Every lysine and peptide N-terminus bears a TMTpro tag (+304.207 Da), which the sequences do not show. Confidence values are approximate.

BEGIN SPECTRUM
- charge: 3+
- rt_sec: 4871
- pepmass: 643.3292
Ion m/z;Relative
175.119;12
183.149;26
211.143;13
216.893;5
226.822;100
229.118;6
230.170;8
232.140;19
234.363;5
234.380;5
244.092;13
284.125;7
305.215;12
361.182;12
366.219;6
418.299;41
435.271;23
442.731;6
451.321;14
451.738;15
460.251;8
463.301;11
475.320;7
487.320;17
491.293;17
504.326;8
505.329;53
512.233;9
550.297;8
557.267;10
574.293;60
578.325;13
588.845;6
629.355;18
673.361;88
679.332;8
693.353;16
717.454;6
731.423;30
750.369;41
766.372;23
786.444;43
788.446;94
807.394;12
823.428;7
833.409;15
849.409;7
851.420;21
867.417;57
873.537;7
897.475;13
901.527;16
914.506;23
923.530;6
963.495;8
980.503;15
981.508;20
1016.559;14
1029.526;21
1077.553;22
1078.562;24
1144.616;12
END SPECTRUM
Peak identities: 175.119 [y1], 305.215 [whole tag], 435.271 [y3], 463.301 [a1], 491.293 [b1], 550.297 [y4], 578.325 [b2], 693.353 [b3], 750.369 [b4], 766.372 [y6], 823.428 [a5], 833.409 [b5-18], 849.409 [y7-18], 851.420 [b5], 867.417 [y7], 980.503 [y8], 1077.553 [y9], 1078.562 [y9 M+1]
Candidate peptides:
* WSDGTPLTSEDFLR: 99%
PTMs: only the fixed ones; Formula: C80[13C]7H131N19[15N]2O28; Theoretical neutral mass: 1926.9648 Da; Precursor error: +0.5 ppm; Matched intensity: 27%; Bond coverage: 11 of 13; Order taken from the database: S9-E10, F12-L13
Further peaks fit a co-eluting peptide: ISPEGLDQLVNVEGR, charge 3, m/z 644.02; its peaks: 232.140 [y2], 361.182 [y3], 460.251 [y4], 505.329 [b2], 574.293 [y5], 673.361 [y6], 731.423 [b4], 786.444 [y7], 788.446 [b5], 901.527 [b6], 914.506 [y8], 1016.559 [b7], 1029.526 [y9], 1144.616 [b8]

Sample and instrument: Taxon: Bdellovibrio bacteriovorus HD100. Conditions of this sample: strain: HD100 and K-12 MG1655; material: cell pellet; genotype: wild type; medium: Ca/HEPES buffer. Cleaved with trypsin. Source instrument: Orbitrap Fusion Lumos.